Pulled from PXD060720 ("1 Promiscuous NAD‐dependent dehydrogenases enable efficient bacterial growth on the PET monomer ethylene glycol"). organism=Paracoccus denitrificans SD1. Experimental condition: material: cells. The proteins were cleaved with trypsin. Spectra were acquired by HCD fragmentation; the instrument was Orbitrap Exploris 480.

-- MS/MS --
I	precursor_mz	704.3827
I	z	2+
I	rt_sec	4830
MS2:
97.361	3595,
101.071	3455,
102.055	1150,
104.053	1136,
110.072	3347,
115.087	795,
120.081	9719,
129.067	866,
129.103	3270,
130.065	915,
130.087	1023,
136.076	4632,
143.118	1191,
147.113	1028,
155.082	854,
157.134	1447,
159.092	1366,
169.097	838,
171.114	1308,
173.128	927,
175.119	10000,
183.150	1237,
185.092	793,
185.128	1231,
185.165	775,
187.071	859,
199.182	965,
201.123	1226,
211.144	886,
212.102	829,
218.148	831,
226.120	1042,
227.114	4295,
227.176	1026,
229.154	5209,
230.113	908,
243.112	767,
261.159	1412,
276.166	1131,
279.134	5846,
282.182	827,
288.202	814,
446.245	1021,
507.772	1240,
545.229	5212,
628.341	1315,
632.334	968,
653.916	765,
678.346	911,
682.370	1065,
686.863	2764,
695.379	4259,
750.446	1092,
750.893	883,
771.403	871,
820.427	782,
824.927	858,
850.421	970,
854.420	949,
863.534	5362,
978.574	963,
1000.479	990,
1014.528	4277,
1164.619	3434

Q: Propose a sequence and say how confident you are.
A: SRGEDILTLFTR (high, 99%)

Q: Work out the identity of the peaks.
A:
  102.055 Imm-E
  120.081 Imm-F
  175.119 y1
  227.114 b2-NH3
  276.166 y2
  545.229 b5
  695.379 parent-H2O++
  750.446 y6
  771.403 b7
  854.420 b8-H2O
  863.534 y7
  978.574 y8
  1164.619 y10

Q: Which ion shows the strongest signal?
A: That peak, m/z 175.119, is y1: the last residue (R), charge 1+.

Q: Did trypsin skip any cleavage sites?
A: Uncut after R2; total 1.

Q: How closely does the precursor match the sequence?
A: The m/z should be 704.3832 in theory, so the error is -0.7 ppm.